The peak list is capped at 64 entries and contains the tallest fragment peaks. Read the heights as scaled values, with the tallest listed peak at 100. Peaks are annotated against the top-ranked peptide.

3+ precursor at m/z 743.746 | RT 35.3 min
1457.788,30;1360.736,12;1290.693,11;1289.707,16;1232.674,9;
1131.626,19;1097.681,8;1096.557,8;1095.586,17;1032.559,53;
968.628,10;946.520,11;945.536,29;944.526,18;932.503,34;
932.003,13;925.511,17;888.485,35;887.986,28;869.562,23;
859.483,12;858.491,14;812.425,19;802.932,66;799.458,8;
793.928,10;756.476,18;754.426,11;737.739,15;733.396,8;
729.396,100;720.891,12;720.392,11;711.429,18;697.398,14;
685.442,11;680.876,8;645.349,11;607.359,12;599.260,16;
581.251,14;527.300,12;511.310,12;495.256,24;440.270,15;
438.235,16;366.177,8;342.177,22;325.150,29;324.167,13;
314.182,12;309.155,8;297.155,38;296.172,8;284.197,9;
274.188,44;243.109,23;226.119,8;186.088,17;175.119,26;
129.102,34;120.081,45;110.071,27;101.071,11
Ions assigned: a1 (101.071) | Imm-H (110.071) | Imm-F (120.081) | y1 (175.119) | b2 (186.088) | int(PAG) (226.119) | b3 (243.109) | int(LGI) (284.197) | a4 (314.182) | b4-H2O (324.167) | b4-NH3 (325.150) | b4 (342.177) | b5-NH3 (438.235) | y3 (440.270) | b6-NH3 (495.256) | y4 (511.310) | b7-H2O (607.359) | y12++ (645.349) | y13++ (680.876) | y6 (711.429) | y14-H2O++ (720.392) | y14-NH3++ (720.891) | y14++ (729.396) | precursor-H2O+++ (737.739) | b8-H2O (754.426) | y15-H2O++ (793.928) | y15++ (802.932) | y7 (858.491) | y17++ (887.986) | y17++ isotope (888.485) | y18++ (944.526) | y8 (945.536) | y9 (1032.559) | y10 (1131.626) | y11 (1232.674) | y12 (1289.707) | y13 (1360.736) | y14 (1457.788)
Ranking: {"QGGVLGIFPAGTVSSFSLAHKR": "99%"}
Molecular formula: C101H161N29O28; Monoisotopic mass: 2228.2066 Da; Explained intensity: 67%; Measured neutral mass: 2228.216 Da; Order taken from the database: Q1-G2, G6-I7, S17-L18, H20-K21

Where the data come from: Sampled organism(s): Akkermansia muciniphila ATCC BAA-835. The sample: strain: MucT (ATCC BAA-835); material: cells; medium: basal medium; treatment: vehicle control; time: 21 h. Cleaved with trypsin. The fragmentation method was HCD, and the measurements were made on Orbitrap Exploris 480.